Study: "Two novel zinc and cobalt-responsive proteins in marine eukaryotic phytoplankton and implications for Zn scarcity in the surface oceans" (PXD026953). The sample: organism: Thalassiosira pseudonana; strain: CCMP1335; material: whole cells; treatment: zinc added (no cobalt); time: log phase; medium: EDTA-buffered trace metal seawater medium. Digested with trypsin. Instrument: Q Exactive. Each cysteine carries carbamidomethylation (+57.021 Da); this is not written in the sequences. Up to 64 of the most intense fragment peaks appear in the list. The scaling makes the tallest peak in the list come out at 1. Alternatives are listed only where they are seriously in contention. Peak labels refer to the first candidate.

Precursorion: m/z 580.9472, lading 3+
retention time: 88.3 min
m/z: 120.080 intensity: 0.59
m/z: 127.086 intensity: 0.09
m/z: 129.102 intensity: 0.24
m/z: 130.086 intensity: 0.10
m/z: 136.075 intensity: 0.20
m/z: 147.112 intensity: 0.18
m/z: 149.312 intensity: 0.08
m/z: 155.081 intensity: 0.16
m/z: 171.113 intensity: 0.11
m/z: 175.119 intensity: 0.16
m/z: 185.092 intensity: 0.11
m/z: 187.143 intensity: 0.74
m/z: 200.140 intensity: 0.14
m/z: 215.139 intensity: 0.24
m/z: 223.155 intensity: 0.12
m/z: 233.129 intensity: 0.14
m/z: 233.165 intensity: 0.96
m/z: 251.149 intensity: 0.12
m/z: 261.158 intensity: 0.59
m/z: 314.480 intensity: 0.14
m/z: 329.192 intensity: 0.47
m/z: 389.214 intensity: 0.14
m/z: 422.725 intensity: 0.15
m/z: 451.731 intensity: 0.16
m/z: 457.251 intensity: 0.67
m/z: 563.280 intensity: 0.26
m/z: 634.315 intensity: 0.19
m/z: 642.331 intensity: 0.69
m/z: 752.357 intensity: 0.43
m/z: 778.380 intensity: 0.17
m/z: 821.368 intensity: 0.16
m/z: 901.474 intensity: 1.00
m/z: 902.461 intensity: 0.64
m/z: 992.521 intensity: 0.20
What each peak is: y(1) (175.12) | y(3) (329.19) | y(5) (457.25) | y(7) (642.33) | y(9) (902.46) | y(9)++ (451.73) | b(2) (251.15) | b(7) (752.36) | b(8)-H2O (821.37) | a(2) (223.16) | imm(Y) (136.08)
Peptide call: HIDISADSPYGQGAPGR (90%)
PTMs: none
Error: -1.7 ppm
Matched intensity: 36%
Bonds covered: 7 of 16
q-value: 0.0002
Measured neutral mass: 1739.820 Da
Further peaks fit a co-eluting peptide: FLGPLASSGANK (2+), giving y(1) (147.11) | b(2) (261.16) | y(4) (389.21) | y(6) (563.28) | y(7) (634.32) | b(10) (901.47)